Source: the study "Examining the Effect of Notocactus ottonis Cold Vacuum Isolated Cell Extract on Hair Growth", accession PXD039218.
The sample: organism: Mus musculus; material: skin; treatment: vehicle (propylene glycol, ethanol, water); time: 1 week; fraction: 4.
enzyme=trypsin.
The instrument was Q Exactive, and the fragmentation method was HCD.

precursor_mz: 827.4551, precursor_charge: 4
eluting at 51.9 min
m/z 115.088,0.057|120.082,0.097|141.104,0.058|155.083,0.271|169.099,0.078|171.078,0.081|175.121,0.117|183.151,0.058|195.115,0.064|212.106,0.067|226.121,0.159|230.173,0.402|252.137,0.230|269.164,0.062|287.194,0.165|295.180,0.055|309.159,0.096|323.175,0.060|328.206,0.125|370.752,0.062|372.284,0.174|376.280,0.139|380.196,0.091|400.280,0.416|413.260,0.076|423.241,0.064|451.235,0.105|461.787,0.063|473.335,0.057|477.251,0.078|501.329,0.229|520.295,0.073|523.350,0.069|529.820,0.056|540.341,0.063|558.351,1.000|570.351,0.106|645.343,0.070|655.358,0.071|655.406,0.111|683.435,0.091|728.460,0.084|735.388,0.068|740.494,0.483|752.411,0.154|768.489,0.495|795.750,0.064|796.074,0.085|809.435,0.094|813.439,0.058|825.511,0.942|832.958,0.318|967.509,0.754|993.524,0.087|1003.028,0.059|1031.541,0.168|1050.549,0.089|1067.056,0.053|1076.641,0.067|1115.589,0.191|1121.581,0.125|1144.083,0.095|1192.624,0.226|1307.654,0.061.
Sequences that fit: {"[TMT6plex]-GLTGPIGPPGPAGAPGDK[TMT6plex]GEAGPSGPPGPTGAR isolated at M+1": 0.99}
Mods: a TMT 6/10/11-plex tag on the N-terminus and a TMT 6/10/11-plex tag on K18 | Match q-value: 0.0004 | Measured neutral mass: 3305.791 Da (M+1 peak) | Residues the ladder does not order: P9-G10, P15-D17, G19-E20, P23-S24, P27-A32
Peaks accounted for: int. PA-CO 141.104, int. GP 155.083, int. PA 169.099, y1 175.121, int. PP 195.115, int. GPA 226.121, intact tag 230.173, int. GPP 252.137, b1 287.194, int. GPPG 309.159, int. PGPA 323.175, a2 372.284, int. PGPAG 380.196, b2 400.280, int. PGPAGA 451.235, a3 473.335, int. PPGPAG 477.251, b3 501.329, b4-H2O 540.341, b4 558.351, y19+++ 645.343, y7 655.358, b5 655.406, y8-NH3 735.388, a6 740.494, y8 752.411, b6 768.489, y9 809.435, int. PGDK[TMT6plex]GE 813.439, b7 825.511, y16++ 832.958, y19++ 967.509, y11 993.524, y20++ 1003.028, y21++ 1031.541, y12 1050.549, y22++ 1067.056, b10 1076.641, y23++ 1115.589, y13 1121.581, y25++ 1192.624, y15 1307.654